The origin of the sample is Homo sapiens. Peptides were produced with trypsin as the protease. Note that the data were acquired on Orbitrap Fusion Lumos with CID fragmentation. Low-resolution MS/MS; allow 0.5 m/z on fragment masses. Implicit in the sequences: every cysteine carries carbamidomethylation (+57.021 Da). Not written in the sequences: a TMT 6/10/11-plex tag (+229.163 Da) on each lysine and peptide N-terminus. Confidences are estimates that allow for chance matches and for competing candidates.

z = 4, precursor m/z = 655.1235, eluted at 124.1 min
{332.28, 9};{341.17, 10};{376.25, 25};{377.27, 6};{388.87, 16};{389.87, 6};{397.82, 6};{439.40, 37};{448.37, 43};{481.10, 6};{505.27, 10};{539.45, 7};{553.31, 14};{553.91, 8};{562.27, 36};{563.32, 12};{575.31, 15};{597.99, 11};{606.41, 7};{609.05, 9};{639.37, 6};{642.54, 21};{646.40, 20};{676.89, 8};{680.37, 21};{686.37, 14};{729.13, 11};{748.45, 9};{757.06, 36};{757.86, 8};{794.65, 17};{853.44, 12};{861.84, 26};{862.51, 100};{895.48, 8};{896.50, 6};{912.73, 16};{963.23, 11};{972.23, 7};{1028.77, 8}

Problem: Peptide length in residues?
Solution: 21 residues long.

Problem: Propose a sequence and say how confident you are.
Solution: GHGLSITPLPAGHM[Oxidation]IGGTIWK
Match confidence: near certain
Alternatives: n/a

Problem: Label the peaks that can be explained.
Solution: 448.37 [b7++] | 757.06 [y12++] | 562.27 [y2] | 861.84 [y14++] | 376.25 [y1] | 646.40 [y16+++] | 912.73 [y15++ or b17-H2O++] | 388.87 [y4++ or b6-H2O++] | 575.31 [y14+++] | 686.37 [b19+++] | 553.31 [b9++] | 563.32 [y2 iso1] | 963.23 [b18-H2O++] | 341.17 [b5++] | 505.27 [y12+++] | 895.48 [b7] | 1028.77 [b19++] | 972.23 [b18++] | 377.27 [y1 iso1] | 397.82 [b6++] | 481.10 [b3] | 896.50 [b7 iso1]